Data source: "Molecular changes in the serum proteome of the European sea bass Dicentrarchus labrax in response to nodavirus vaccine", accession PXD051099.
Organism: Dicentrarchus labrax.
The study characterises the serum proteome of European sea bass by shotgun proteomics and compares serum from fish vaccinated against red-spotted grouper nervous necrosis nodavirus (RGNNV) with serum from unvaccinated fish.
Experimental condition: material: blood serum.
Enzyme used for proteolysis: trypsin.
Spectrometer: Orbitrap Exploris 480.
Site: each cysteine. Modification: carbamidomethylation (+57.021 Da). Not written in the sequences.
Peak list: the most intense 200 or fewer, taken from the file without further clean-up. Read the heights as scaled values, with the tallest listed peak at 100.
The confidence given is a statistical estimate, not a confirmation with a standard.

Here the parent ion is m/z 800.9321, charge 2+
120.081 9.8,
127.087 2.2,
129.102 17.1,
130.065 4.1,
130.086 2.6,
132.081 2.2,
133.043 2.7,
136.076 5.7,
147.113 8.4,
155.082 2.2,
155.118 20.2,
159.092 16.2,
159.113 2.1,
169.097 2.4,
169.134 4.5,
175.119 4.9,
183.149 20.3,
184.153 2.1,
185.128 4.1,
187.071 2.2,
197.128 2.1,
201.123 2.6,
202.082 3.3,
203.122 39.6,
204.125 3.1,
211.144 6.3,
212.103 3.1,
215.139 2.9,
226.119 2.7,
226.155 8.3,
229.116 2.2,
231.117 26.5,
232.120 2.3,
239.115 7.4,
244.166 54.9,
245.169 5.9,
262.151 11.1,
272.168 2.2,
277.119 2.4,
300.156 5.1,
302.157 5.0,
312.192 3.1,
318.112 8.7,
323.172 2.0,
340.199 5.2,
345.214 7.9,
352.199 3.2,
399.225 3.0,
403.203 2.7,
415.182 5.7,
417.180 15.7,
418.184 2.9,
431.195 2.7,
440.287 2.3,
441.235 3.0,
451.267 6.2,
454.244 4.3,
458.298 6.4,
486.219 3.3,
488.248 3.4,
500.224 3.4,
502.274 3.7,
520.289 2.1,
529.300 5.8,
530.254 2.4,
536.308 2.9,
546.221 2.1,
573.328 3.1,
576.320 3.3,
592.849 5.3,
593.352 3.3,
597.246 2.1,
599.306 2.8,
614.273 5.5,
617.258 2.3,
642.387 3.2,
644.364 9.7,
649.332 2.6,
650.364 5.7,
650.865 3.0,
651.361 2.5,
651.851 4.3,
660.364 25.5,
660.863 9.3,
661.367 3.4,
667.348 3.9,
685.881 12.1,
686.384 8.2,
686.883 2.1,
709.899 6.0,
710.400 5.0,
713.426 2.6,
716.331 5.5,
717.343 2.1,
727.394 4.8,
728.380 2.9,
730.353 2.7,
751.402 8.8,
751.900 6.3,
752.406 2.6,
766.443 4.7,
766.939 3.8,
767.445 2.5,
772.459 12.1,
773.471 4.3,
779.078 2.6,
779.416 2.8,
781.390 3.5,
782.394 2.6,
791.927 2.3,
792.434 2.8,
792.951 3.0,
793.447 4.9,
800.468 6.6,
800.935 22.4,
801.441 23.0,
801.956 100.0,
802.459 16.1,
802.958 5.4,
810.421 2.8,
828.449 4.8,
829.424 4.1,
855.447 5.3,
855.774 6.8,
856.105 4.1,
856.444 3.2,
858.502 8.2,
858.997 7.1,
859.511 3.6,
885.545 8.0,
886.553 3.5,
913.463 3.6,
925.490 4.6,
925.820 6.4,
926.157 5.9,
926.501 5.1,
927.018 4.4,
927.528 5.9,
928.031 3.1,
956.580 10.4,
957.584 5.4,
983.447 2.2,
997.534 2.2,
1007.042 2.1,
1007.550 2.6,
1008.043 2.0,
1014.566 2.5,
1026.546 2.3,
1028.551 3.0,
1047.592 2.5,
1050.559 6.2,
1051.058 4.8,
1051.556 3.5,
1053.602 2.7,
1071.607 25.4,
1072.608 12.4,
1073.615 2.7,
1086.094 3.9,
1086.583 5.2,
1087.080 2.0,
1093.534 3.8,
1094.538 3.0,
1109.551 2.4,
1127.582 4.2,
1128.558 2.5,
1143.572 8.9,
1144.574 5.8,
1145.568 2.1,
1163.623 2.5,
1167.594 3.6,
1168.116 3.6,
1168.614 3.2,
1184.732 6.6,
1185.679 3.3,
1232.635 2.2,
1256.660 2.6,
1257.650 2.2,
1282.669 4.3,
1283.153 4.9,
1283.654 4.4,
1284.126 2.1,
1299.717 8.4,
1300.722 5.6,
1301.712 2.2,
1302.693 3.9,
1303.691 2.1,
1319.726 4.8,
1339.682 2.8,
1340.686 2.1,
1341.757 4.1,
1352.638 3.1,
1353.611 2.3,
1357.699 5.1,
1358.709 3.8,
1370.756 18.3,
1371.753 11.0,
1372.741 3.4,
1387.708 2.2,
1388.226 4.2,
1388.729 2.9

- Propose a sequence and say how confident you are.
  VMADIDALKADITPK
Match probability: 99%

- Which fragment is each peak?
    129.102 y1-H2O
  130.086 y1-NH3
  147.113 y1
  185.128 AL internal
  187.071 AD internal
  197.128 IT-H2O internal
  203.122 a2
  204.125 a2 iso1
  215.139 IT internal
  226.155 y2-H2O
  231.117 b2
  232.120 b2 iso1
  244.166 y2
  245.169 y2 iso1
  300.156 ADI internal
  302.157 b3
  312.192 ITP internal
  318.112 MAD internal
  345.214 y3
  415.182 ADID internal
  417.180 b4
  418.184 b4 iso1
  431.195 MADI internal
  440.287 y4-H2O
  458.298 y4
  536.308 y10^2
  573.328 y5
  592.849 y11^2
  593.352 y11^2 iso1
  644.364 y6
  650.364 y12^2
  650.865 y12^2 iso1
  651.361 y12^2 iso2
  685.881 y13^2
  686.384 y13^2 iso1
  686.883 y13^2 iso2
  716.331 b7
  751.402 y14^2
  751.900 y14^2 iso1
  752.406 y14^2 iso2
  772.459 y7
  791.927 prec-H2O^2
  792.434 prec-H2O^2 iso1
  800.935 prec^2
  801.441 prec^2 iso1
  829.424 b8
  885.545 y8
  886.553 y8 iso1
  956.580 y9
  957.584 y9 iso1
  1028.551 b10
  1053.602 y10-H2O
  1071.607 y10
  1072.608 y10 iso1
  1073.615 y10 iso2
  1143.572 b11
  1144.574 b11 iso1
  1145.568 b11 iso2
  1256.660 b12
  1299.717 y12
  1300.722 y12 iso1
  1339.682 b13-H2O
  1340.686 b13-H2O iso1
  1357.699 b13
  1358.709 b13 iso1
  1370.756 y13
  1371.753 y13 iso1

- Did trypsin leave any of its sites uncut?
  Cleavage did not occur after K9; the total is 1.

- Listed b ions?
  b2, b3, b4, b7, b8, b10, b11, b12 and b13.

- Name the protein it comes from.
  Apolipoprotein A-I (LOC127362115, A0A8P4GDQ8), residues 106 to 120.